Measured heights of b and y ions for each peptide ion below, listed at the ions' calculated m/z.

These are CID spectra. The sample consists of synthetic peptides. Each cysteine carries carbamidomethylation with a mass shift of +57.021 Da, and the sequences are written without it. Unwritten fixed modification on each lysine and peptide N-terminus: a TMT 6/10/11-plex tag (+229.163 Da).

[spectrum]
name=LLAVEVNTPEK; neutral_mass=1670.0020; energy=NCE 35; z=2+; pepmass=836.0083
ProductMz	I(rel) [%]	ion
343.254	35	b1
376.276	30	y1
456.338	47	b2
505.318	4	y2
527.375	73	b3
602.371	100	y3
626.444	54	b4
703.419	33	y4
755.486	86	b5
817.462	54	y5
854.555	41	b6
916.530	51	y6
968.598	38	b7
1045.573	60	y7
1069.646	41	b8
1144.641	40	y8
1166.698	1	b9
1215.678	39	y9
1295.741	11	b10
1328.762	26	y10

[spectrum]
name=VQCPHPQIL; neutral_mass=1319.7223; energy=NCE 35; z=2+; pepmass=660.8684
ProductMz	I(rel) [%]	ion
329.239	2	b1
426.223	14	b5++
457.297	4	b2
470.297	32	y4
474.750	4	b6++
538.779	68	b7++
595.321	72	b8++
607.356	2	y5
617.328	12	b3
704.409	3	y6
714.381	2	b4
851.440	100	b5
864.440	1	y7
992.498	1	y8

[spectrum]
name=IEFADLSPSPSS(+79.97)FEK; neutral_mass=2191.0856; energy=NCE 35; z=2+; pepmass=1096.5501
ProductMz	I(rel) [%]	ion
343.254	7	b1
376.276	23	y1
472.297	13	b2
505.318	7	y2
545.755	2	y7++
594.281	2	y8++
619.365	11	b3
637.797	3	y9++
652.387	14	y3
690.402	15	b4
694.339	3	y10++
751.852	5	y11++
787.371	8	y12++
805.429	100	b5
819.385	8	y4
860.905	7	y13++
906.417	17	y5
918.513	52	b6
925.427	8	y14++
1003.470	29	y6
1005.545	93	b7
1102.598	5	b8
1187.555	35	y8
1189.630	21	b9
1274.587	16	y9
1286.683	8	b10
1373.715	5	b11
1387.671	21	y10
1502.698	7	y11
1540.713	2	b12
1573.735	4	y12
1720.803	3	y13
1816.824	6	b14
1849.846	3	y14

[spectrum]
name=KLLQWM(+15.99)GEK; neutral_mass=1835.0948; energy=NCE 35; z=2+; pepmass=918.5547
ProductMz	I(rel) [%]	ion
376.276	100	y1
562.340	67	y3
587.428	67	b1
700.512	67	b2
813.596	67	b3
895.455	33	y5
941.655	67	b4
1023.513	33	y6
1127.734	33	b5
1249.681	67	y8
1460.834	33	b8

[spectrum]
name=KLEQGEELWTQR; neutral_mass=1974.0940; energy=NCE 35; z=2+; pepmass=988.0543
ProductMz	I(rel) [%]	ion
303.178	3	y2
404.225	16	y3
416.719	1	y6++
572.342	12	b6++
573.781	6	y9++
587.428	84	b1
590.305	23	y4
636.864	44	b7++
638.302	4	y10++
693.406	66	b8++
694.844	2	y11++
700.512	32	b2
703.389	100	y5
786.445	22	b9++
829.555	96	b3
832.431	66	y6
836.969	17	b10++
900.998	36	b11++
957.613	60	b4
961.474	10	y7
1014.635	10	b5
1018.495	34	y8
1143.677	64	b6
1146.554	58	y9
1272.720	93	b7
1275.596	38	y10
1385.804	43	b8
1388.680	69	y11
1571.883	33	b9
1672.931	14	b10
1800.990	38	b11

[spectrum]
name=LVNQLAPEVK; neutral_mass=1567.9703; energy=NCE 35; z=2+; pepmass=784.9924
ProductMz	I(rel) [%]	ion
343.254	21	b1
376.276	32	y1
442.323	22	b2
475.344	28	y2
556.366	15	b3
604.387	3	y3
613.869	2	y9++
684.424	45	b4
701.440	100	y4
772.477	41	y5
797.508	38	b5
868.545	75	b6
885.561	26	y6
965.598	1	b7
1013.619	8	y7
1094.641	30	b8
1127.662	29	y8
1193.709	23	b9
1226.731	12	y9

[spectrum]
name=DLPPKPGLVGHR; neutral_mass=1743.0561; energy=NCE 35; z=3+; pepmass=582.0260
ProductMz	I(rel) [%]	ion
175.119	11	y1
312.178	4	y2
345.197	51	b1
369.199	8	y3
458.281	34	b2
468.268	5	y4
505.326	87	b5++
546.846	13	y8++
553.852	12	b6++
555.334	100	b3
595.372	10	y9++
638.373	4	y6
638.905	24	b8++
643.898	72	y10++
652.387	3	b4
688.439	16	b9++
700.440	54	y11++
716.950	40	b10++
735.426	38	y7
785.479	49	b11++
1009.645	3	b5
1189.737	1	y9
1375.871	1	b9
1432.893	1	b10

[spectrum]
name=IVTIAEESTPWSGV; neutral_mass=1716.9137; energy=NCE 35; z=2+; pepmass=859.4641
ProductMz	I(rel) [%]	ion
343.254	7	b1
442.323	7	b2
448.219	1	y4
543.370	5	b3
545.272	80	y5
646.320	13	y6
656.454	14	b4
727.492	17	b5
733.352	10	y7
985.577	19	b7
991.437	6	y9
1062.474	8	y10
1072.609	13	b8
1173.656	100	b9
1175.558	5	y11
1276.606	6	y12
1375.674	2	y13
1456.788	2	b11

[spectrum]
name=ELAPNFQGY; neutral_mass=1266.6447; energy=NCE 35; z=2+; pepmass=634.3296
ProductMz	I(rel) [%]	ion
239.103	3	y2
359.213	2	b1
367.161	10	y3
472.297	7	b2
514.230	4	y4
543.334	100	b3
725.325	33	y6
754.430	17	b5
796.362	4	y7
901.498	21	b6
909.446	1	y8
1029.557	7	b7
1086.578	2	b8

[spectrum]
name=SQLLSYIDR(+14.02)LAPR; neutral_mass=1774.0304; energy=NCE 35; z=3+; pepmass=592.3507
ProductMz	I(rel) [%]	ion
175.119	3	y1
272.172	8	y2
313.708	100	y5++
317.202	3	b1
343.209	13	y3
371.222	6	y6++
427.764	3	y7++
445.261	19	b2
456.293	21	y4
509.296	5	y8++
552.812	6	y9++
558.345	29	b3
609.354	10	y10++
626.410	6	y5
660.380	17	b9++
665.896	10	y11++
671.429	17	b4
716.922	22	b10++
729.925	11	y12++
741.437	8	y6
752.440	75	b11++
758.461	14	b5
800.967	25	b12++
921.524	8	b6
1034.608	5	b7
1149.635	30	b8

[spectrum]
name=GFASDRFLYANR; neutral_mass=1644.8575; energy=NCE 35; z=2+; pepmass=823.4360
ProductMz	I(rel) [%]	ion
360.199	1	y3
432.232	2	b6++
434.260	5	b2
470.262	8	y7++
505.297	3	b3
505.766	2	b7++
523.262	5	y4
527.775	2	y8++
562.309	3	b8++
571.291	1	y9++
592.329	3	b4
606.810	2	y10++
636.346	3	y5
643.840	6	b9++
679.359	7	b10++
680.344	5	y11++
707.356	100	b5
736.380	34	b11++
783.415	28	y6
863.457	5	b6
939.516	51	y7
1010.526	1	b7
1054.543	2	y8
1123.610	6	b8
1141.575	1	y9
1212.612	2	y10
1286.673	5	b9
1357.710	3	b10
1471.753	20	b11

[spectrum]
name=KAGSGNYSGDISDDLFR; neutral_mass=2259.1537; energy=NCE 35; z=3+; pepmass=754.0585
ProductMz	I(rel) [%]	ion
294.218	1	b1++
322.187	2	y2
329.736	1	b2++
358.247	2	b3++
376.682	2	y6++
401.763	4	b4++
430.274	3	b5++
435.271	29	y3
487.295	17	b6++
550.298	28	y4
568.827	21	b7++
587.428	3	b1
612.343	16	b8++
640.854	6	b9++
658.465	2	b2
665.325	4	y5
698.367	100	b10++
715.487	1	b3
729.828	2	y13++
798.425	6	b12++
802.519	1	b4
855.939	41	b13++
859.540	2	b5
865.441	31	y7
913.452	66	b14++
969.994	13	b15++
973.583	4	b6
980.468	3	y8
1037.490	13	y9
1043.528	14	b16++
1124.522	17	y10
1136.646	2	b7
1287.585	3	y11
1458.650	1	y13

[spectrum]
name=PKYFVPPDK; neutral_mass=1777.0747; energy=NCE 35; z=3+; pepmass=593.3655
ProductMz	I(rel) [%]	ion
294.681	4	y3++
343.208	29	y4++
376.276	22	y1
424.276	6	b3++
491.303	5	y2
497.810	28	b4++
547.808	100	y7++
588.355	2	y3
644.397	1	b7++
684.481	3	b2
685.408	49	y4
701.910	12	b8++
784.477	4	y5
994.613	2	b4
1093.681	12	b5
1094.608	7	y7